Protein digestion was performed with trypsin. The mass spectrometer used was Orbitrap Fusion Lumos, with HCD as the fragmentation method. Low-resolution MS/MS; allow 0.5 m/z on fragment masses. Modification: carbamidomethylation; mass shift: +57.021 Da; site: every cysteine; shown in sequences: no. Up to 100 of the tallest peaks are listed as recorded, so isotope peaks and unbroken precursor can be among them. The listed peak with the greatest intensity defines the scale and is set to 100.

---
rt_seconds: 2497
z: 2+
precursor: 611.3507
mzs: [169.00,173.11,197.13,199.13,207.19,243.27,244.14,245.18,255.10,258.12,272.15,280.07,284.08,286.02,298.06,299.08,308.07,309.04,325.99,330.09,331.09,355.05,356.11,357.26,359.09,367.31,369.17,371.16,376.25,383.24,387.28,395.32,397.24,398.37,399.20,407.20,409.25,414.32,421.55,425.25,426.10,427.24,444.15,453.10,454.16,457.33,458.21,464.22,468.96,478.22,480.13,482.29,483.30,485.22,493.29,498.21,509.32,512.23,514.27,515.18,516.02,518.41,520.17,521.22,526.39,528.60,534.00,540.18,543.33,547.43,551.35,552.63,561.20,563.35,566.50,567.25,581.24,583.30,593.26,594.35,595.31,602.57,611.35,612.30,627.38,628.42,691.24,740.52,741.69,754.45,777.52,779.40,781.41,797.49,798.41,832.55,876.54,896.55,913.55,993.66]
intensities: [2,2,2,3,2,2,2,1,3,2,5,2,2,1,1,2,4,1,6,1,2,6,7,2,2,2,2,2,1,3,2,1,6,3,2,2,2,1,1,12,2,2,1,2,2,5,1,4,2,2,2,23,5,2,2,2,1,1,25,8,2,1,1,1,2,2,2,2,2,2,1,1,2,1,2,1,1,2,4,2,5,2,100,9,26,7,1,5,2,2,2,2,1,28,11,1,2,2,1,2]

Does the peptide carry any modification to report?
Yes. Modification entry: cyclisation to pyroglutamate on the N-terminus.

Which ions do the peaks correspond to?
- y2 +PR, 272.15
- y4 +GQ, 457.33
- y5 +G, 514.27
- y6 +L, 627.38
- y7 +L, 740.52
- y8 +G, 797.49
- y9 +V, 896.55
- b4, 425.25
- b5 +G, 482.29
- b6 +L, 595.31
- y2-NH3, 255.10
- y3-NH3, 383.24
- b3-H2O, 308.07
- b4-H2O, 407.20
- b5-H2O, 464.22
- a4, 397.24
- b4 isotope, 426.10
- y4 isotope, 458.21
- b5 isotope, 483.30
- y5 isotope, 515.18
- y6 isotope, 628.42
- y7 isotope, 741.69
- y8 isotope, 798.41

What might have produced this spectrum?
  (-17.03)-QTLVGLLGGQPR: high

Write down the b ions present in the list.
b4, b5 and b6.